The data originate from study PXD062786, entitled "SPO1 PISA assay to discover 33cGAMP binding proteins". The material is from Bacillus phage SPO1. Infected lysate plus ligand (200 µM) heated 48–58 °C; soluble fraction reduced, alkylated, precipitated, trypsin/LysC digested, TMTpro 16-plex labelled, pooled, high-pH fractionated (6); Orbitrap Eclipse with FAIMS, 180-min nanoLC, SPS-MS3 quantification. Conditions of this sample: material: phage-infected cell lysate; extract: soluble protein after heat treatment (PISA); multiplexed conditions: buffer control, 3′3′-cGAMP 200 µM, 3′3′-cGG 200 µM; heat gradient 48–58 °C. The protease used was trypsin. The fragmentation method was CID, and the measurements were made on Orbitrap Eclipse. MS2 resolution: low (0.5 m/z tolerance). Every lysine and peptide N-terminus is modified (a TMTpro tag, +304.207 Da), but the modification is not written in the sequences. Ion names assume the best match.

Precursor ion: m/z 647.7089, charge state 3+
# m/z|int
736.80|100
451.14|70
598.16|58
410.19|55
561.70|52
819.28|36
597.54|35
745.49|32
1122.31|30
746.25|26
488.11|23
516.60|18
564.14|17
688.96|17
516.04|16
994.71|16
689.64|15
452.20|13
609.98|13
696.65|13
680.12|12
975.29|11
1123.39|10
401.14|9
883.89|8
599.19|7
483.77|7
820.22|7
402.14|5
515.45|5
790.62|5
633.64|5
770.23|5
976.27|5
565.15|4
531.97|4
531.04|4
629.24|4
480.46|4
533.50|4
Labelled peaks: 451.14 is y1 +K, 564.14 is y2 +L, 819.28 is y5 +PAS, 410.19 is y5^2, 483.77 is y6^2 +F, 975.29 is b6, 488.11 is b6^2, 1122.31 is b7 +F, 561.70 is b7^2, 609.98 is b8^2 +P, 689.64 is b10^2 +AS, 745.49 is b11^2 +L, 680.12 is b10-H2O^2, 736.80 is b11-H2O^2, 452.20 is y1+i, 565.15 is y2+i, 820.22 is y5+i, 976.27 is b6+i, 1123.39 is b7+i
Sequence: GEIIEEFPASLK
Estimated confidence: probable, 90%
PTMs: only the fixed ones
Monoisotopic mass: 1940.1116 Da
Precursor error: -3.5 ppm
Matched intensity: 66%
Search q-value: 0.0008
Measured neutral mass: 1940.105 Da